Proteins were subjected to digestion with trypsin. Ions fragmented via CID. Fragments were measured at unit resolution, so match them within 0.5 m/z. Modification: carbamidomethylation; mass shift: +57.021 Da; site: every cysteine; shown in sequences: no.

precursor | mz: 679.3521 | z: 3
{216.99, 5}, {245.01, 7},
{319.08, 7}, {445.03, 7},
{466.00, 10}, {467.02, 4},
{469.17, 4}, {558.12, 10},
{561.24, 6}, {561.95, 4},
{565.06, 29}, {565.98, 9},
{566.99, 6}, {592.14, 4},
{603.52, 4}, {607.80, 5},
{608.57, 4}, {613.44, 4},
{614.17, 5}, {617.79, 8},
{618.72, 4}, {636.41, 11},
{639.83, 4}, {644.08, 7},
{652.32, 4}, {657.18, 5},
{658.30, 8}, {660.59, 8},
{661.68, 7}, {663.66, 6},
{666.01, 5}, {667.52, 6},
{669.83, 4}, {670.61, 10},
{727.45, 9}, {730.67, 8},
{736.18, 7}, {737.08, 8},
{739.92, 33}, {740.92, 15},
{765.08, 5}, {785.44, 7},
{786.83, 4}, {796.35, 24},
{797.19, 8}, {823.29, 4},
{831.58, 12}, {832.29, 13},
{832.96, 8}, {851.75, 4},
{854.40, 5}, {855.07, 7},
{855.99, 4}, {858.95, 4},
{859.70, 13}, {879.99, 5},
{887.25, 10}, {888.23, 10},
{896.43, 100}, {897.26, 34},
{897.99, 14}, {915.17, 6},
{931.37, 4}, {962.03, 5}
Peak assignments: a2 (216.99), y3 (319.08), b4 (445.03), y4 (466.00), y4 iso1 (467.02), b5 (558.12), y10(2+) (561.24), y5 (565.06), y5 iso1 (565.98), y11(2+) (617.79), b11(2+) (636.41), b12-H2O(2+) (670.61), b13-H2O(2+) (727.45), y13(2+) (739.92), y14(2+) (796.35), y15(2+) (832.29), b15(2+) (859.70), a8 or y16-H2O(2+) (887.25), y16(2+) (896.43), b8 (915.17), b17(2+) (931.37), y17(2+) (962.03)
Plausible peptides:
1) LMEAIEDLKLDSIVM[Oxidation]GSR - firm
Modifications: oxidation on M15
Precursor mass error: +0.7 ppm
Matched intensity: 53%
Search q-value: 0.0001